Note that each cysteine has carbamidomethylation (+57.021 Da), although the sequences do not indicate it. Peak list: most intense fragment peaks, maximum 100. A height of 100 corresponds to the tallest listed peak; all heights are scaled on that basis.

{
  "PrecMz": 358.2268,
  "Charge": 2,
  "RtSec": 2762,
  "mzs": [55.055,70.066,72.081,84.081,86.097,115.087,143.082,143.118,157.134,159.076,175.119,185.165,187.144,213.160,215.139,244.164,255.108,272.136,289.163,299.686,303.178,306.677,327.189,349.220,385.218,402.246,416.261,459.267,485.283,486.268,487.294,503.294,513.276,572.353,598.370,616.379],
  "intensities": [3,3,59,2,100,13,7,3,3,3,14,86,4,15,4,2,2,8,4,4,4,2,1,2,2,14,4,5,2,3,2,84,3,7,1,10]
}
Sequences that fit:
* VLSGLAR: 40%
* VISIAGR: 30%
* none of these: 30%
Another sequence also explains some of the peaks.
Measured neutral mass: 714.439 Da
What each peak is for the first candidate: 175.119 y1, 416.261 y4, 503.294 y5, 616.379 y6, 213.160 b2, 485.283 y5-H2O, 486.268 y5-NH3, 598.370 y6-H2O, 299.686 y6-H2O++, 185.165 a2, 349.220 precursor-H2O++, 72.081 imm. V, 86.097 imm. L/I

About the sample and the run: Organism of origin: Pseudomonas aeruginosa PAO1. Experimental condition: strain: PAO1; material: cell lysate; medium: iron-starvation medium. Protein cleavage by trypsin. The spectra were recorded on Q Exactive.